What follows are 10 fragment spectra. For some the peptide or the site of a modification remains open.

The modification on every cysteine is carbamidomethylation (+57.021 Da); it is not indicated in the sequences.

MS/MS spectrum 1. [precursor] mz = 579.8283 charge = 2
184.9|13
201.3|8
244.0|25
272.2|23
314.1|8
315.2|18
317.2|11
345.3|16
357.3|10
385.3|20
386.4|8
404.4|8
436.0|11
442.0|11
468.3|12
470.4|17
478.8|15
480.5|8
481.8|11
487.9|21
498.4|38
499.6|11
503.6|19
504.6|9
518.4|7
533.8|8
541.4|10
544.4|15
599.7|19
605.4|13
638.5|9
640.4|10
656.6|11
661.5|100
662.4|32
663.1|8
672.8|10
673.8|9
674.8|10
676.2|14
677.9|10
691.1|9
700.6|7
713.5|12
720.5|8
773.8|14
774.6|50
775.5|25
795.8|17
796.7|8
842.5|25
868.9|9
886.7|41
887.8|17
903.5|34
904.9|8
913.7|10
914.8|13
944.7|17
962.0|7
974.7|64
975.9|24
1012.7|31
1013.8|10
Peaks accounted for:
y2 +K(ac)K	317.2
y6	774.6
y8 +EA	974.7
y8 2+	487.9
b4	385.3
b7 +NLT	713.5
b8 +E	842.5
b9 +K(ac)	1012.7
a4	357.3
y6 M+1	775.5
b9 M+1	1013.8
Candidate peptides:
* ALEANLTEK(ac)K, probable, 90%
* ALEALNTEK(ac)K, unlikely, 5%

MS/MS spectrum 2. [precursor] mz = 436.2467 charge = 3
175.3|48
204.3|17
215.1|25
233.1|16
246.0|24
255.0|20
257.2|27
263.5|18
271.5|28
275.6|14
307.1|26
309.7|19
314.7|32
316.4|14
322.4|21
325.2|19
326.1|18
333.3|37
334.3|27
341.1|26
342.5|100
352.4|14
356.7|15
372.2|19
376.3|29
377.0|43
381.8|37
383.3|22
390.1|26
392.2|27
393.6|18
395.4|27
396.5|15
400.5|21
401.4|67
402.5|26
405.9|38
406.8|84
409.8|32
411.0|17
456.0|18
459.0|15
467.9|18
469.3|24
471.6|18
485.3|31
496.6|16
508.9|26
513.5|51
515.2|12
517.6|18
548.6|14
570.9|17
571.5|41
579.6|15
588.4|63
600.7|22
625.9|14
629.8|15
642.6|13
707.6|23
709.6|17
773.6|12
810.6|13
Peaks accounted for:
y1 +R	175.3
y2 +A	246.0
y3 +H	383.3
b6 2+	405.9
a3	401.4
Candidate peptides:
* EWLK(ac)NPLHAR at M+1, probable, 90%

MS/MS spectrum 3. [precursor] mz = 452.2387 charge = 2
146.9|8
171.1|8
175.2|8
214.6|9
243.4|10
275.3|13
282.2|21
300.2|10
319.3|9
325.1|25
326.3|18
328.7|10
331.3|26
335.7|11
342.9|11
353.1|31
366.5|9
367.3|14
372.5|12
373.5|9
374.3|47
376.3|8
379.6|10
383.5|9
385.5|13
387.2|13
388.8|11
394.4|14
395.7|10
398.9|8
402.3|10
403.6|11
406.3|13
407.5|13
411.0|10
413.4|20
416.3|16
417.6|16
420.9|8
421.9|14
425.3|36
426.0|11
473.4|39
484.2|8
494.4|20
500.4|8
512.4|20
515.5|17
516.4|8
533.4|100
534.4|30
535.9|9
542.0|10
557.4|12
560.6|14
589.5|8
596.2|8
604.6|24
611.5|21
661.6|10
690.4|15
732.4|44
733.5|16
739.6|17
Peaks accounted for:
y2 +KK	275.3
y4 +EE	533.4
y5 +A	604.6
b2 +K(ac)E	300.2
b4 +AE	500.4
b2-H2O	282.2
b3-H2O	353.1
y4 M+1	534.4
Candidate peptides:
* K(ac)EAEEKK, likely, 75%
* (ac)-KEAEEKK, unlikely, 25%

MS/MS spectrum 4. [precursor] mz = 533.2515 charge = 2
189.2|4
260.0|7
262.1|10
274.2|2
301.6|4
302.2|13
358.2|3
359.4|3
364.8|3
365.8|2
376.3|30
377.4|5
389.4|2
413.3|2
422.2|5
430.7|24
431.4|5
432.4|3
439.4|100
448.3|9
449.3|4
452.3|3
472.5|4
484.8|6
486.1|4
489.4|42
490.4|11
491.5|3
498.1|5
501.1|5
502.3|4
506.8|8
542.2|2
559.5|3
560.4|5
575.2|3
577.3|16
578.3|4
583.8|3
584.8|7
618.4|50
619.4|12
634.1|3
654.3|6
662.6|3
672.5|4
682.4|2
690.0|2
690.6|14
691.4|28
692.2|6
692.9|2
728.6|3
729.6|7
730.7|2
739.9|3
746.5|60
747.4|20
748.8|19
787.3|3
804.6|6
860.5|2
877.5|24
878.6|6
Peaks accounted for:
y5	577.3
b4	489.4
b6 +AM	691.4
y3-NH3	358.2
y5-H2O	559.5
y6-H2O	729.6
b3-NH3	302.2
b5-H2O	542.2
b2 or y2	262.1
b4 M+1	490.4
y5 M+1	578.3
y6-H2O M+1	730.7
Candidate peptides:
* NM(ox)GK(ac)AMLDK, possible, 60%
* NM(ox)GKAMLDK(ac), unlikely, 30%
* (ac)-NM(ox)GKAMLDK, unlikely, 5%

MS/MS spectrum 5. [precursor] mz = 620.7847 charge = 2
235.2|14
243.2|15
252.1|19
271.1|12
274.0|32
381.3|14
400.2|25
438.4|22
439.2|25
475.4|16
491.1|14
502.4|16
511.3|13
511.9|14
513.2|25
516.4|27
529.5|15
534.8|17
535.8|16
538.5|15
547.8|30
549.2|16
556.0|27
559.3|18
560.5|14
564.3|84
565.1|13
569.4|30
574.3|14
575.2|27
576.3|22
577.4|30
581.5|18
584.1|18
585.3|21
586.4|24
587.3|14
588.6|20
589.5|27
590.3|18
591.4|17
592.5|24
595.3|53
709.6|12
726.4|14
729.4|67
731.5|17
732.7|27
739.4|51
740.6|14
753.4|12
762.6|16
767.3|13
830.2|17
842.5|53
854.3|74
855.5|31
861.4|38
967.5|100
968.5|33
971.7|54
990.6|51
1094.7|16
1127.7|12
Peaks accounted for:
y3 +YEK	439.2
y4 +H	576.3
y5 +Y	739.4
y6 +D	854.3
y7 +I	967.5
y8 2+ +C	564.3
b4	502.4
b8 2+	547.8
y5 M+1	740.6
y6 M+1	855.5
y7 M+1	968.5
Candidate peptides:
* LCIDYHYEK, confident, 99%

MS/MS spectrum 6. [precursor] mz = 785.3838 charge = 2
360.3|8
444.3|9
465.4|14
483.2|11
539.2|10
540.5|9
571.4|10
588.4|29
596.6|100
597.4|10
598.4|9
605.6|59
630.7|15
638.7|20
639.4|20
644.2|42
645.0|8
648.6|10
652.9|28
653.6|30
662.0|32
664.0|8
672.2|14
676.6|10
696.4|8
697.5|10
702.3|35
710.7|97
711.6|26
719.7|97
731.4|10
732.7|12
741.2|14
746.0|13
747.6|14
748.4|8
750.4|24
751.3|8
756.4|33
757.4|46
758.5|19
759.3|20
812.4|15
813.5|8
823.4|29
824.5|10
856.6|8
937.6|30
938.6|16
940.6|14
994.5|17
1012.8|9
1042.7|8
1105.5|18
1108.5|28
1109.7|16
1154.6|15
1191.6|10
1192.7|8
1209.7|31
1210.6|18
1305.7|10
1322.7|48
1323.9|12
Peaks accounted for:
y5	639.4
y8 +K(ac)EK(ac)	1108.5
y9 +T	1209.7
y11 2+ +DN	719.7
b6	759.3
b10	1322.7
y9 2+ or b9 2+	605.6
y9-H2O or b9-H2O	1191.6
b10-NH3 or y10-H2O	1305.7
y8 M+1	1109.7
y9 M+1	1210.6
Candidate peptides:
* EDNTK(ac)EK(ac)S(ph)ILVK at M+2, probable, 85%
* EDNTK(ac)EKS(ph)ILVK(ac) at M+2, unlikely, 10%

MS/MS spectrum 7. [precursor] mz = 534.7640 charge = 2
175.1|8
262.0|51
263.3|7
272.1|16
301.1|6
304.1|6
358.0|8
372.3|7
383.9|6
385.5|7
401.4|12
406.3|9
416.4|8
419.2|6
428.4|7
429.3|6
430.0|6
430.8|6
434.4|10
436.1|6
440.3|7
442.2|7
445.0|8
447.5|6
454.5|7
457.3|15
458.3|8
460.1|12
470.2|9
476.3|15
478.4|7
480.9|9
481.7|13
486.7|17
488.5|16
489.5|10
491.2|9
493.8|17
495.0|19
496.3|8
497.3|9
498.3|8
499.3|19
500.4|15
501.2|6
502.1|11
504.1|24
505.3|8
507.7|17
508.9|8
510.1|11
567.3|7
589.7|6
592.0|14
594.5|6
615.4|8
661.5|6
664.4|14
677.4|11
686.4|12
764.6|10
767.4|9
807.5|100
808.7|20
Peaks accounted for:
y1 +R	175.1
y2 +E	304.1
y6	807.5
y3-NH3	457.3
b3-H2O	358.0
a4	419.2
y6 M+1	808.7
Candidate peptides:
* IM(ox)DAFK(ac)ER at M+1, probable, 95%

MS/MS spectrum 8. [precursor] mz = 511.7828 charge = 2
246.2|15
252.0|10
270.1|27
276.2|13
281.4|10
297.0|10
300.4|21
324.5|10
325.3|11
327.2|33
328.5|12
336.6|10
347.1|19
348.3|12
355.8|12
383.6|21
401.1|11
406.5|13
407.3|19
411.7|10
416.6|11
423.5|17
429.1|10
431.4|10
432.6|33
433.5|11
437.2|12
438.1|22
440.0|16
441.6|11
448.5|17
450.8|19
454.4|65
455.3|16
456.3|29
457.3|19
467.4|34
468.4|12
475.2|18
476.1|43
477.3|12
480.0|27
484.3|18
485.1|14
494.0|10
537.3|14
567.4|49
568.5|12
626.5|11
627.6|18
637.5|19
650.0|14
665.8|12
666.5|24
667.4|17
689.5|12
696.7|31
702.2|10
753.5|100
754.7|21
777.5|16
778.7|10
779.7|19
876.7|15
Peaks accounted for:
y5	567.4
y6 +E	696.7
y7 +G	753.5
b2 +VK(ac)	270.1
b3 +G	327.2
b4 +E	456.3
b6 +VA	626.5
b5-H2O	537.3
y5 M+1	568.5
y7 M+1	754.7
Candidate peptides:
* VK(ac)GEVAYSK, probable, 85%
* (ac)-VKGEVAYSK, unlikely, 15%

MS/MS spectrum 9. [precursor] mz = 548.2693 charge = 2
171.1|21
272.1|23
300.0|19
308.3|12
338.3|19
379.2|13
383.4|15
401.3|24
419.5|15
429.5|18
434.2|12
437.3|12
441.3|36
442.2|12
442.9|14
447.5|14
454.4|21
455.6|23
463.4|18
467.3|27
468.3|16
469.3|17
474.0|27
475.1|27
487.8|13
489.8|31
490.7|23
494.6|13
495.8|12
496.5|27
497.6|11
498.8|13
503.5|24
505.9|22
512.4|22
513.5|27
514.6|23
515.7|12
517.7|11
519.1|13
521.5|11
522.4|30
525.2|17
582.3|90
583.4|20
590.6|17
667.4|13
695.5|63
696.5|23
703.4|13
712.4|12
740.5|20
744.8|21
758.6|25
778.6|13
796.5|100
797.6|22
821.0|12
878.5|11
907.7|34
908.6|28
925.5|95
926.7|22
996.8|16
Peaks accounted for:
y2 +YR	338.3
y3 +E	467.3
y4 +D	582.3
y7 +TLE	925.5
y7 2+	463.4
b2 +K(ac)T	272.1
y4 M+1	583.4
y7 M+1	926.7
Candidate peptides:
* K(ac)TLEDEYR, possible, 60%
* (ac)-KTLEDEYR, unlikely, 20%
* K(ac)TELDEYR, unlikely, 10%

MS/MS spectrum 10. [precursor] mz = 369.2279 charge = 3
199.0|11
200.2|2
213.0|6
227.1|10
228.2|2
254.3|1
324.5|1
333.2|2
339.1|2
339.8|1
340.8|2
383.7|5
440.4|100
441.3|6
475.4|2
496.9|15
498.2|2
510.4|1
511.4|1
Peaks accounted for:
y7 2+	440.4
y8 2+ +L	496.9
b2 +IL	227.1
a2 or b3 2+	199.0
Candidate peptides:
* ILK(ac)SFK(ac)ASK, likely, 65%
* ILK(ac)SFKASK(ac), unlikely, 25%

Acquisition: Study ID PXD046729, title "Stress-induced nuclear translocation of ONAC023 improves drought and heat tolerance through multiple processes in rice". This sample is of Oryza sativa origin. These spectra were measured on LTQ Orbitrap Velos. MS2 resolution: low (0.5 m/z tolerance).